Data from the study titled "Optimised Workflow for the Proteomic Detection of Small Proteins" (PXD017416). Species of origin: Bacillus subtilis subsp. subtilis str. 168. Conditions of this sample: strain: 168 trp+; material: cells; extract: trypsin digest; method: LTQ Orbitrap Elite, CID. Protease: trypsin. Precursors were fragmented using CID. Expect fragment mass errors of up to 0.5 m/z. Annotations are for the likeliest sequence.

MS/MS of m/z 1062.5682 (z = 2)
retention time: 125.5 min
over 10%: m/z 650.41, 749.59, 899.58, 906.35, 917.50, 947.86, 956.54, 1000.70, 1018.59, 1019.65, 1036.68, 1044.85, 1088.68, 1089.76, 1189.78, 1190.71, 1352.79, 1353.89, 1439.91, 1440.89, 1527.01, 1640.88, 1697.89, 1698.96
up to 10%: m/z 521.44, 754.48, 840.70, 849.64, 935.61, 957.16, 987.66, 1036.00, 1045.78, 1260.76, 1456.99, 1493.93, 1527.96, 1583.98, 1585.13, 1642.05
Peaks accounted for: y5 at 650.41, y6 at 749.59, b9-18 at 754.48, y16-18^2+ at 840.70, y16^2+ at 849.64, y17^2+ at 906.35, b10-18 at 917.50, b10 at 935.61, y18^2+ at 956.54, b11-18 at 1018.59, b11-18 13C at 1019.65, b11 at 1036.68, y9 at 1088.68, y9 13C at 1089.76, y10 at 1189.78, y10 13C at 1190.71, y11 at 1352.79, y11 13C at 1353.89, y12 at 1439.91, y12 13C at 1440.89, b15-18 at 1456.99, y13 at 1527.01, y13 13C at 1527.96, y14 at 1583.98, y14 13C at 1585.13, y15 at 1640.88, y15 13C at 1642.05, y16 at 1697.89, y16 13C at 1698.96
Peptide: IVTIGGGSSYTPELVE(+57.02)GFIK (prob. 0.50); alternatively IVTIGGGSSYTPELVEGFIK(+57.02) (prob. 0.10); alternatively something unlisted (prob. 0.40)
Precursor neutral mass: 2123.122 Da